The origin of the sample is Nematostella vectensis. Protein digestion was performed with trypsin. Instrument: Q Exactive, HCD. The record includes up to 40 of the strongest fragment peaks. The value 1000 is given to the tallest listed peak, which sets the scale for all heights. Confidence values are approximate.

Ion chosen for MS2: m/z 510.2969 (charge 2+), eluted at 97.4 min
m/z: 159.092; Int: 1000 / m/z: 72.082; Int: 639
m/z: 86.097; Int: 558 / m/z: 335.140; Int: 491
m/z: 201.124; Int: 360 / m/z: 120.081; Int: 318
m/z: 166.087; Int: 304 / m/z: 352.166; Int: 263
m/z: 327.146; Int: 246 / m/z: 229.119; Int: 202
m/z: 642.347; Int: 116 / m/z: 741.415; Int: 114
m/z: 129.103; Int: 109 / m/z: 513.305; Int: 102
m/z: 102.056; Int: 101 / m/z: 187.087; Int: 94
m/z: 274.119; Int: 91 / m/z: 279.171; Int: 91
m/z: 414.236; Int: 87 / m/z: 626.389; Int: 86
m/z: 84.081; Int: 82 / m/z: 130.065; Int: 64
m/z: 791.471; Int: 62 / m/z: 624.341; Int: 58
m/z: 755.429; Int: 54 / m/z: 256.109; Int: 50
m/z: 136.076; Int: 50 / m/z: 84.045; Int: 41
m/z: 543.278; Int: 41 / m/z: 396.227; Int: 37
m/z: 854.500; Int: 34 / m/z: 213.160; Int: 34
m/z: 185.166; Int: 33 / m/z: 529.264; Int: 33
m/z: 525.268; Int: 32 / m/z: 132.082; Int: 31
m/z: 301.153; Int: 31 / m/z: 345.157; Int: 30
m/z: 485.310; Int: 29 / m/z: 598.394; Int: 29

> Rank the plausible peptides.
1) VEGDKIVLF - 98%

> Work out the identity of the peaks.
72.082 = V immonium | 84.045 = E-H2O immonium | 84.081 = K-NH3 immonium | 86.097 = L/I immonium | 102.056 = E immonium | 120.081 = F immonium | 166.087 = y1 | 185.166 = internal IV-CO | 201.124 = a2 | 213.160 = internal IV | 229.119 = b2 | 279.171 = y2 | 301.153 = internal GDK | 414.236 = internal GDKI | 529.264 = b5 | 624.341 = b6-H2O | 642.347 = b6 | 741.415 = b7 | 791.471 = y7 | 854.500 = b8

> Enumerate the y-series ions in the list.
y1, y2 and y7.

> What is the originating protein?
Protein disulfide-isomerase (NEMVEDRAFT_v1g118540, A7SHH5), residues 194 to 202.